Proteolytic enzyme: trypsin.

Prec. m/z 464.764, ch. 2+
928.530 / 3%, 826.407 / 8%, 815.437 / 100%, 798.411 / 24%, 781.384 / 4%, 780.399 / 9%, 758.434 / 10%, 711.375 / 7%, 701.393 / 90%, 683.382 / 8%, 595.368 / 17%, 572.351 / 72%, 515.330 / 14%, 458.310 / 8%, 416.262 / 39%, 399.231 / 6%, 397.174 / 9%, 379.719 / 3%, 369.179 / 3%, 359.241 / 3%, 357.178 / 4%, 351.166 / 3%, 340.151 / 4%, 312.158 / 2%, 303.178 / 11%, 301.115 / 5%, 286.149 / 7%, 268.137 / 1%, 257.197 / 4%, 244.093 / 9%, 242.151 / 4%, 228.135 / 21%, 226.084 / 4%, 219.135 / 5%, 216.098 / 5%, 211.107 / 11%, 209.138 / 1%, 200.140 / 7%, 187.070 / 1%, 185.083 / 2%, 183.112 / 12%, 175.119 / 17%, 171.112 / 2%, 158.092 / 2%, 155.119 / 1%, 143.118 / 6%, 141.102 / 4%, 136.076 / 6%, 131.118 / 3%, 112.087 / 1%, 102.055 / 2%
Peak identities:
m/z 175.119: y1 +R
m/z 303.178: y2 +Q
m/z 416.262: y3 +L
m/z 515.330: y4 +V
m/z 572.351: y5 +G
m/z 701.393: y6 +E
m/z 815.437: y7 +N
m/z 228.135: b2 +IN
m/z 357.178: b3 +E
m/z 158.092: y1-NH3
m/z 286.149: y2-NH3
m/z 399.231: y3-NH3
m/z 683.382: y6-H2O
m/z 798.411: y7-NH3
m/z 211.107: b2-NH3
m/z 340.151: b3-NH3
m/z 397.174: b4-NH3
m/z 200.140: a2
m/z 187.070: internal EG
m/z 216.098: internal NE-CO
m/z 226.084: internal NE-H2O
m/z 242.151: internal LQ
m/z 244.093: internal NE
m/z 301.115: internal NEG
m/z 102.055: imm(E)
m/z 112.087: imm(R-NH3)
Sequence: INEGVLQR (secure, 99%)
Modified residues: none; Formula: C39H69N13O13; Theoretical neutral mass: 927.5138 Da; Matched intensity: 79%; Backbone bonds with an ion: 7 of 7; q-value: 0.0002; Measured neutral mass: 927.513 Da